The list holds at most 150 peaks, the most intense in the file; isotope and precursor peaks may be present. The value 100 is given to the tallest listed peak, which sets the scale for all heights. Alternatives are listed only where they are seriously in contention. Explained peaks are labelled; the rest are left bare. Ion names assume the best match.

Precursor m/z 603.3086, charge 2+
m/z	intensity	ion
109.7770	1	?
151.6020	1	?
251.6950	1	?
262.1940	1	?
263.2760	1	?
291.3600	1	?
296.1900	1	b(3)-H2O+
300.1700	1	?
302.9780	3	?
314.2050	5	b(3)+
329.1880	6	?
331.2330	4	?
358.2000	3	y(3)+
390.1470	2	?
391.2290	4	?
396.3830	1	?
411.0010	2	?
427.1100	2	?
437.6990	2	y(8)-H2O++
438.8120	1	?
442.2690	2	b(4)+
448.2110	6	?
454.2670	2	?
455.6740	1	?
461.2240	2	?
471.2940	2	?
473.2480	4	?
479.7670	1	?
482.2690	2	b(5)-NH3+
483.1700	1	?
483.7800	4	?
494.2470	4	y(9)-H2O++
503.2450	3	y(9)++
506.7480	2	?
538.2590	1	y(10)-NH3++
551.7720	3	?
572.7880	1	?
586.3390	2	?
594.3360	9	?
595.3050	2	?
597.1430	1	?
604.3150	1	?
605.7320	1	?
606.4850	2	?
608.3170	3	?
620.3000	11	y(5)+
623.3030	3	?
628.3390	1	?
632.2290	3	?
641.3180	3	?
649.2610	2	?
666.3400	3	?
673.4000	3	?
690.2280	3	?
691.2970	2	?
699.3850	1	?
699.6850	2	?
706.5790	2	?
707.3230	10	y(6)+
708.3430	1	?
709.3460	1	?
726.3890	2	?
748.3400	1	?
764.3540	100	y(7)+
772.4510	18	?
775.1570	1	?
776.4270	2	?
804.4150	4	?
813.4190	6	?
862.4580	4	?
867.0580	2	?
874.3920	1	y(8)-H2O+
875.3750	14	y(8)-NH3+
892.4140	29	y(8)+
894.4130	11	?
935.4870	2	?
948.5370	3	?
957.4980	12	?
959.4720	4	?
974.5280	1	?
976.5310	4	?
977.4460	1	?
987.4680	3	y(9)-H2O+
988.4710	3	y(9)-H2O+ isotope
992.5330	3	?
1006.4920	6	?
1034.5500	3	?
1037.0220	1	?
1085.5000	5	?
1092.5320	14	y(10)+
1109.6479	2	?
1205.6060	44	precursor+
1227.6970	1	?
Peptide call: LSLQGSFDNPK
Probability correct: 0.99
PTMs: none
Monoisotopic mass: 1204.6088 Da
Matched intensity: 56%
Backbone bonds with an ion: 7 of 10
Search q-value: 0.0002
Protein: AMP deaminase (PDIGIT_LOCUS4645, A0A9W4UAY7)
Precursor neutral mass: 1204.603 Da
Residues whose order the peaks leave open: F7-D8, N9-K11

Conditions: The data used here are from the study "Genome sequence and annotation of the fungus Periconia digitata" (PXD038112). This sample is of Periconia digitata origin. Mycelium ground in liquid nitrogen, sequential Tris/NaCl/urea/guanidine extraction, reduction, alkylation, trypsin digestion, C18 cleanup; nanoUHPLC timsTOF Pro PASEF DDA, Aurora C18 column, 57 min gradient. Experimental condition: strain: Y3 (CNCM I-4278); material: mycelium. Proteolysis: trypsin. Run on timsTOF Pro.